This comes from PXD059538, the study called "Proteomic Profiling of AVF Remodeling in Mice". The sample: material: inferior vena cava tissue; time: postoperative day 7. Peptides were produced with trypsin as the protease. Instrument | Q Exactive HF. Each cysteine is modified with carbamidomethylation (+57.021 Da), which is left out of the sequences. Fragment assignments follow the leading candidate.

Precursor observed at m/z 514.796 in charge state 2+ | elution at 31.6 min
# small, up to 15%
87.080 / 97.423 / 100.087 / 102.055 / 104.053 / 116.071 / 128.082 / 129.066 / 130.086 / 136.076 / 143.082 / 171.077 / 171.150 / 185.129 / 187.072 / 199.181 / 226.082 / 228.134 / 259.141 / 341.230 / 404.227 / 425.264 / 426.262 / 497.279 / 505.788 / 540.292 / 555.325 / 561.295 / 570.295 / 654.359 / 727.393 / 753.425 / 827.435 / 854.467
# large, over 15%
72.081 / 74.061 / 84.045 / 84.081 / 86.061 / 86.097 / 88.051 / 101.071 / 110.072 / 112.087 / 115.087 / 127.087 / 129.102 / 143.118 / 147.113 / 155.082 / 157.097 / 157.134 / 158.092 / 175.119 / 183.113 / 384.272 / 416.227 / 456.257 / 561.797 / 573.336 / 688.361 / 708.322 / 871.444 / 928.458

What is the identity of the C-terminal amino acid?
Arginine [R].

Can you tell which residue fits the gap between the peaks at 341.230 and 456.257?
The peaks are 115.027 apart, matching aspartate (D) with residue mass 115.027.

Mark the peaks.
72.08	immonium V
74.06	immonium T
86.10	immonium L/I
112.09	immonium R-17
157.13	a2
158.09	y1-17
175.12	y1
185.13	b2
259.14	y2-17
341.23	b3
456.26	b4
505.79	precursor-18(2+)
555.33	y5-18
573.34	y5
654.36	b6
688.36	y6
753.43	b7
827.44	y7-17
854.47	b8

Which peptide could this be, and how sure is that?
ALRDPTVTR [firm]

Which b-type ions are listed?
b2, b3, b4, b6, b7 and b8.